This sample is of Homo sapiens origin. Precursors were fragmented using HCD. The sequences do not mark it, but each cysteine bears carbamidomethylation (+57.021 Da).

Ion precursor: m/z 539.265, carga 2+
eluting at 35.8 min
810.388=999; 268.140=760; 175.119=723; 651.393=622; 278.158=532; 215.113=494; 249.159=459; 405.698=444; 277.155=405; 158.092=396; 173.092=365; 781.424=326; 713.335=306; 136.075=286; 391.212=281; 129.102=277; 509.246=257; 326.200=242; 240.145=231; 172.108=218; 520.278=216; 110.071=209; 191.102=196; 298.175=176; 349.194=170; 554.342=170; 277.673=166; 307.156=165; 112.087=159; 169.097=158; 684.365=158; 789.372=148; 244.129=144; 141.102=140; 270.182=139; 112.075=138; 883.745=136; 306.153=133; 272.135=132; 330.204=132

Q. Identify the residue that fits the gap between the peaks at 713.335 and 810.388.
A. Gap: 97.053 | Match: proline (P) | Residue mass: 97.053

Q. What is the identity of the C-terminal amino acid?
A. R, that is, arginine.

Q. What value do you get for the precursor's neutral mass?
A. Result 1076.515 Da; calc: (m/z − 1.00728) × 2.

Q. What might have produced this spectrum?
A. [-17.0265]-QRPGFGYGGR - 99%

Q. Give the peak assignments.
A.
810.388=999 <y8>; 268.140=760 <b2>; 175.119=723 <y1>; 651.393=622 <?>; 278.158=532 <?>; 215.113=494 <y2-NH3>; 249.159=459 <?>; 405.698=444 <y8++>; 277.155=405 <?>; 158.092=396 <y1-NH3>; 173.092=365 <?>; 781.424=326 <?>; 713.335=306 <y7>; 136.075=286 <imm Y>; 391.212=281 <?>; 129.102=277 <?>; 509.246=257 <y5>; 326.200=242 <?>; 240.145=231 <a2>; 172.108=218 <?>; 520.278=216 <?>; 110.071=209 <?>; 191.102=196 <?>; 298.175=176 <?>; 349.194=170 <?>; 554.342=170 <?>; 277.673=166 <?>; 307.156=165 <?>; 112.087=159 <imm R-NH3>; 169.097=158 <?>; 684.365=158 <?>; 789.372=148 <b7>; 244.129=144 <?>; 141.102=140 <?>; 270.182=139 <?>; 112.075=138 <?>; 883.745=136 <?>; 306.153=133 <?>; 272.135=132 <y3-NH3>; 330.204=132 <?>